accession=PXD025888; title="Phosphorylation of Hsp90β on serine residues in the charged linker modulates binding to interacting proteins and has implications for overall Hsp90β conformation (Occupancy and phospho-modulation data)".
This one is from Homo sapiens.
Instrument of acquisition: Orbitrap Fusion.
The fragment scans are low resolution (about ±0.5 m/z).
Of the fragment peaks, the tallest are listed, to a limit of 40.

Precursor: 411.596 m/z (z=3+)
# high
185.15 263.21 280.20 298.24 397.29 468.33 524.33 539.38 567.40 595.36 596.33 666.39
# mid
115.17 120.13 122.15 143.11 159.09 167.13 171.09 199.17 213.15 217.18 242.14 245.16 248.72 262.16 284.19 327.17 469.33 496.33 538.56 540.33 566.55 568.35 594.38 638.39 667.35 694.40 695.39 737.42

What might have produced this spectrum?
IR(+10.01)PFAVAAVLR(+10.01), almost certain

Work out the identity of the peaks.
{"120.13": "imm F", "167.13": "y_1-H2O", "185.15": "y_1", "199.17": "y_3++", "262.16": "b_2-H2O", "280.20": "b_2", "298.24": "y_2", "397.29": "y_3", "468.33": "y_4", "469.33": "y_4 13C", "496.33": "a_4", "524.33": "b_4", "539.38": "y_5", "540.33": "y_5 13C", "595.36": "b_5", "596.33": "b_5 13C", "638.39": "y_6", "694.40": "b_6", "695.39": "b_6 13C"}

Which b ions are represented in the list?
b2, b4, b5 and b6.